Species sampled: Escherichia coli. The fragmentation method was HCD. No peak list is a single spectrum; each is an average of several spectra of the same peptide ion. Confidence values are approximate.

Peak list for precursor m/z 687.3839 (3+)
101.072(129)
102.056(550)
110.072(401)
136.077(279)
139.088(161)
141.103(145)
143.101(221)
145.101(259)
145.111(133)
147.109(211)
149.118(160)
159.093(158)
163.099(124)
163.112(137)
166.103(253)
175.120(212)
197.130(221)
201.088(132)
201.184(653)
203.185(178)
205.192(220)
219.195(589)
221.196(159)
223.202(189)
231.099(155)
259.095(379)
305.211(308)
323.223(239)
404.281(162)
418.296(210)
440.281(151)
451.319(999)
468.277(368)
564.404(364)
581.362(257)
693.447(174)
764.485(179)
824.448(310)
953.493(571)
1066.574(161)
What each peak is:
451.319: y1
564.404: y2
693.447: y3
764.485: y4
468.277: b1
581.362: b2
824.448: b5
953.493: b6
1066.574: b7
440.281: a1
102.056: Imm-E
136.077: Imm-Y
305.211: tag ion
Ranking:
1. [iTRAQ8plex]-YLGGEELTEAEIK[iTRAQ8plex]: 99%
Share of listed intensity explained: 43% | Protein's organism: Escherichia coli